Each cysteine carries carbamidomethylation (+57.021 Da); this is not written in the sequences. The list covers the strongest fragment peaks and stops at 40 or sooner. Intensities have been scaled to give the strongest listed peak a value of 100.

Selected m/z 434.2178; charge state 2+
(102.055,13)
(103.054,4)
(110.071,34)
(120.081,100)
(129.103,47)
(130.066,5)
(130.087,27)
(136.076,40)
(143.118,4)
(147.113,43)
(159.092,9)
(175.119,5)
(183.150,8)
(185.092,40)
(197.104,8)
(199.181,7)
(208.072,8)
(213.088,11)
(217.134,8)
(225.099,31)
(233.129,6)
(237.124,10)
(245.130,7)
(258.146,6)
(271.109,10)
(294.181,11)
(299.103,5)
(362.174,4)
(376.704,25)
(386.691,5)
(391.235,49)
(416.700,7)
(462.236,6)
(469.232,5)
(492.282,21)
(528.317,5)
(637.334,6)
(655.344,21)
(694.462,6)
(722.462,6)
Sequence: DPYTPFK (confidence 0.99)
Modifications: none
Elemental formula: C42H58N8O12
Bonds covered: 6 of 6
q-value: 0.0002
Neutral mass: 866.421 Da
Stretches of unproven order: none
Peak labels: {"147.113": "y1 +K", "294.181": "y2 +F", "391.235": "y3 +P", "492.282": "y4 +T", "655.344": "y5 +Y", "376.704": "y6(2+) +P", "213.088": "b2 +DP", "129.103": "y1-18", "130.087": "y1-17", "637.334": "y5-18", "185.092": "a2", "217.134": "internal PF-28", "245.130": "internal PF", "362.174": "internal PYT", "120.081": "imm(F)", "136.076": "imm(Y)"}

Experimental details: The sample: organism: Plasmodium falciparum; strain: NF54; extract: streptavidin pull-down of biotinylated proteins; method: nanoLC-MS/MS Orbitrap Exploris 480 DDA positive mode. Digestion protease: trypsin. Note that fragmentation was by HCD.